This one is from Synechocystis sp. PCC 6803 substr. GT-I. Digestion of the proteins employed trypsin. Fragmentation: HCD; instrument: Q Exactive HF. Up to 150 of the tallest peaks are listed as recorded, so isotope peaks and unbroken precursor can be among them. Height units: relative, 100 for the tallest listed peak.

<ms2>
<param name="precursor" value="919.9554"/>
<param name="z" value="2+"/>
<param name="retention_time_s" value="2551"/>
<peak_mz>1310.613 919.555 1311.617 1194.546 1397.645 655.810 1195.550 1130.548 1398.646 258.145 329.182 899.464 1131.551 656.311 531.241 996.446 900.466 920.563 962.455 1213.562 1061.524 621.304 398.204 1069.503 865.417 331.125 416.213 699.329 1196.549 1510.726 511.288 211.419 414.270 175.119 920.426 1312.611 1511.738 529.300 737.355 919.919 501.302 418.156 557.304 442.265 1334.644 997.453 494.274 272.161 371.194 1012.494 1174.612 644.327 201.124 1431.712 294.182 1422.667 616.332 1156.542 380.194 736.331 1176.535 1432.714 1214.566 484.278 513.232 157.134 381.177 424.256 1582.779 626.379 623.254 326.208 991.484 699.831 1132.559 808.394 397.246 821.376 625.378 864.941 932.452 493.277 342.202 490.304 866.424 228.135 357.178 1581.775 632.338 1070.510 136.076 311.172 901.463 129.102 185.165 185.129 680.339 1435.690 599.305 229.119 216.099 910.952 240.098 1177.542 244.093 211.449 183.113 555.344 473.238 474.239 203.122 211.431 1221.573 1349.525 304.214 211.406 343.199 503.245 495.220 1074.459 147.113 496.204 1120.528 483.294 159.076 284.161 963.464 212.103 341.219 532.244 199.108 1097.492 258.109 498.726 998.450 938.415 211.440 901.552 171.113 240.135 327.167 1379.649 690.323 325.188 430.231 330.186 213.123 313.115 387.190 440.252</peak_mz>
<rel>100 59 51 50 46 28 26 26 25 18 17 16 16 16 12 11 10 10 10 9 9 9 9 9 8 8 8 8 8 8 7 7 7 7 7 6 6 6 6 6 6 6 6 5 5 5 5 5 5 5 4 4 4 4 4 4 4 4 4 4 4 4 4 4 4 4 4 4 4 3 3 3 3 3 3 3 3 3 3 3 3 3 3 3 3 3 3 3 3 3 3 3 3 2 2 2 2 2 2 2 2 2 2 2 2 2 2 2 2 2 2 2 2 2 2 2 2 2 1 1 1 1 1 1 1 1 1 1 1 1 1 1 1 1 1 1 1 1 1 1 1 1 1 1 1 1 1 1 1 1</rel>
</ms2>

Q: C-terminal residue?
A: That is arginine (R).

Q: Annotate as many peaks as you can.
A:
- y14, 1310.613
- y14 iso1, 1311.617
- y15, 1397.645
- y14^2, 655.810
- y15 iso1, 1398.646
- b3, 258.145
- b4, 329.182
- y14^2 iso1, 656.311
- y13, 1213.562
- y11, 1069.503
- y9, 865.417
- y15^2, 699.329
- y16, 1510.726
- b6-H2O, 511.288
- a5, 414.270
- y1, 175.119
- y14 iso2, 1312.611
- y16 iso1, 1511.738
- b6, 529.300
- y7, 737.355
- a6, 501.302
- b5, 442.265
- y4, 494.274
- int ALS, 272.161
- y10, 1012.494
- int LS, 201.124
- y12, 1156.542
- y13 iso1, 1214.566
- int AL-CO, 157.134
- b5-H2O, 424.256
- y17 iso1, 1582.779
- y15^2 iso1, 699.831
- y8, 808.394
- y9 iso1, 866.424
- int GVA, 228.135
- y17, 1581.775
- y11 iso1, 1070.510
- Imm-Y, 136.076
- b4-H2O, 311.172
- int AL, 185.129
- y6, 680.339
- prec-H2O^2, 910.952
- int GGE, 244.093
- int LS-H2O, 183.113
- b2, 159.076
- int GVAL, 341.219
- int VA, 171.113
- b3-H2O, 240.135
- y15-H2O, 1379.649
- y15-H2O^2, 690.323
- b4 iso1, 330.186

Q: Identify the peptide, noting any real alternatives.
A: TGVALSPGSGFGAGGEGYVR (98%)

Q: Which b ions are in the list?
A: b2, b3, b4, b5 and b6.